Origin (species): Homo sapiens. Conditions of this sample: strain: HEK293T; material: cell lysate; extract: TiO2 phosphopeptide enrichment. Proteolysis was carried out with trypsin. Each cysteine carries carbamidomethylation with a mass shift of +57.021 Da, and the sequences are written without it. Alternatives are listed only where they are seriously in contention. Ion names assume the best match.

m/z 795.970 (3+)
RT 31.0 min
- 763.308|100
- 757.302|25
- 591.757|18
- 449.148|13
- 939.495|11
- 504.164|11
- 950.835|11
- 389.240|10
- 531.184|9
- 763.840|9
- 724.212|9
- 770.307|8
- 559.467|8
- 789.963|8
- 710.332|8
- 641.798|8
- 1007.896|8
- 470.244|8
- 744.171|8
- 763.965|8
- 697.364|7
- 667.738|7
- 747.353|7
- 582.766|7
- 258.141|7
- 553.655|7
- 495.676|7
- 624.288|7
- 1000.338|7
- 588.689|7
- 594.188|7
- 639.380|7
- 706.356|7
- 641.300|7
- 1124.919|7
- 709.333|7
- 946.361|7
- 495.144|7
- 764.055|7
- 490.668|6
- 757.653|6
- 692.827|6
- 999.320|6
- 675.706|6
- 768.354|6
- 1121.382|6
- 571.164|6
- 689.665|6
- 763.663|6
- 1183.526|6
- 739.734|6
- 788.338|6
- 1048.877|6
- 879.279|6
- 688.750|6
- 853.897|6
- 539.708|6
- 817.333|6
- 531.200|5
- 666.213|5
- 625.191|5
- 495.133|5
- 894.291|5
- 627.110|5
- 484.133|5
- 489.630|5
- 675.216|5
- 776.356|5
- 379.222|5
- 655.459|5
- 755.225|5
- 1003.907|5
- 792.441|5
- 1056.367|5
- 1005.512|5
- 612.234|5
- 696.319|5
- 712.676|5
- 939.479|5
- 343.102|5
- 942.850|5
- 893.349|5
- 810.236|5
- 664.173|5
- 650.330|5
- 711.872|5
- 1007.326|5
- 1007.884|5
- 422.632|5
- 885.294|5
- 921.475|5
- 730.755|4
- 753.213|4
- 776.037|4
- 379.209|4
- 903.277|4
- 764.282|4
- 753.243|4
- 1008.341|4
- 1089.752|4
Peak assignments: p-H3PO4+++ at 763.308, y9++ at 591.757, y8+ at 939.495, b8-H3PO4++ at 504.164, y3+ at 389.240, b10++ at 724.212, p-H2O+++ at 789.963, y10++ isotope at 641.798, y8++ at 470.244, y9-H2O++ at 582.766, y2-H2O+ at 258.141, y5+ at 639.380, y10++ at 641.300, y17++ at 1124.919, y15++ at 946.361, b3+ at 495.144, b15++ at 999.320, y13-H3PO4++ at 768.354, b7-H3PO4+ at 879.279, y13++ at 817.333, b10-H3PO4++ at 675.216, y11-H2O++ at 696.319, b6+ at 810.236, b8-H3PO4+ at 1007.326, y8-H2O+ at 921.475, b5+ at 753.213
Best match: HY[Phospho]NEEGS[Phospho]QVY[Phospho]NDAHILEK, probability 98%
PTMs: phosphorylation on Y2, phosphorylation on S7 and phosphorylation on Y10 | Formula: C93H139N26O42P3 | Species: Homo sapiens | Precursor neutral mass: 2384.888 Da